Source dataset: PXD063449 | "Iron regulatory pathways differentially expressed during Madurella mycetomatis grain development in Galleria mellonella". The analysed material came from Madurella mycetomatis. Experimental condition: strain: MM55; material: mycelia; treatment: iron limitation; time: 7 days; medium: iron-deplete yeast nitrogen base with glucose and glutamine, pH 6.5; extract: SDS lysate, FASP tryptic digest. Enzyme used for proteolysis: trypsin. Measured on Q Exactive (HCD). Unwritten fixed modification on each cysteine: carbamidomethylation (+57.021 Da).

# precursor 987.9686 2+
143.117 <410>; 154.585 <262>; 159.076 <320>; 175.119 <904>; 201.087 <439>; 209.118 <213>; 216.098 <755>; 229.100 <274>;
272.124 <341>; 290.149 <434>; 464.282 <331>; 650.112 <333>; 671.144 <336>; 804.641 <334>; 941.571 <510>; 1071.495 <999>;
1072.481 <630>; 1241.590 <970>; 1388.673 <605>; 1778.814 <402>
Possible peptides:
- SAGLEEFGILENMFFDR - probable
Mods: none | Elemental formula: C89H131N21O28S | Theoretical neutral mass: 1973.9193 Da | Precursor mass error: +1.7 ppm | Intensity explained: 51% | Cleavages seen: 7 of 16 | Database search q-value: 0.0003 | Protein match: COP9 signalosome complex subunit 4 (MMYC01_206297, A0A175VXP5) | Residues: 261-277 | Species: Madurella mycetomatis | Precursor neutral mass: 1973.923 Da | Residues the ladder does not order: S1-A2, L4-E6, G8-I9, L10-F15
Explained peaks: 159.076 b2; 175.119 y1; 216.098 b3; 290.149 y2; 1071.495 y8; 1241.590 y10; 1388.673 y11